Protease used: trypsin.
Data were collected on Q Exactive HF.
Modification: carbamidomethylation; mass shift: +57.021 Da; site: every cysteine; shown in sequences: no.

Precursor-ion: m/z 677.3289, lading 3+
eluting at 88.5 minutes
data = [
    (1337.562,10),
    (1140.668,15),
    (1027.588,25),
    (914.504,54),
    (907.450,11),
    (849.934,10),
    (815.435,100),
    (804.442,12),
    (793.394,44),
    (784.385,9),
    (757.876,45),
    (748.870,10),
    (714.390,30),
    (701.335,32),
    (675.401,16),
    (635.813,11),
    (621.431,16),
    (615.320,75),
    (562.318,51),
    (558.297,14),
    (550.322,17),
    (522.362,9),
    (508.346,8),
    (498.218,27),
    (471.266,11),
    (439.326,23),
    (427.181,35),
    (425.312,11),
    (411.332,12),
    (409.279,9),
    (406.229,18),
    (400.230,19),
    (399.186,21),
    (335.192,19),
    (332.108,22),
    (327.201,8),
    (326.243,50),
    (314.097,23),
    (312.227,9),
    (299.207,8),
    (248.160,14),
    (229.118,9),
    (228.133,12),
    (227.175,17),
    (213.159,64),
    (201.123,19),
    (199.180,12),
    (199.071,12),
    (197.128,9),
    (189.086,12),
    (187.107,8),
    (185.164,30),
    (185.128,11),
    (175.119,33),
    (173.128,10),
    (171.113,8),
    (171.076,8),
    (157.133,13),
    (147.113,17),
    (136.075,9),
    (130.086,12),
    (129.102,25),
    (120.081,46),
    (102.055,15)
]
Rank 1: ESDLALMTNAGTEIGVASTK + a sodium ion in place of a proton (+21.982 Da) (site open)
Reliability: strong, 90%
Next best: none close
Neutral mass: 2028.965 Da
Labelled peaks: 562.318 (y6); 757.876 (y15^2); 793.394 (y16^2); 427.181 (b4-H2O); 701.335 (y14^2); 498.218 (b5-H2O); 129.102 (y1-H2O); 314.097 (b3-H2O); 332.108 (b3); 335.192 (y3); 406.229 (y4); 147.113 (y1); 675.401 (y7); 102.055 (a1); 248.160 (y2); 228.133 (int. GVA); 189.086 (a2); 130.086 (y1-NH3); 199.071 (b2-H2O); 635.813 (y13^2); 907.450 (y18^2); 849.934 (y17^2); 748.870 (y15-H2O^2); 1337.562 (b13-H2O); 784.385 (y16-H2O^2)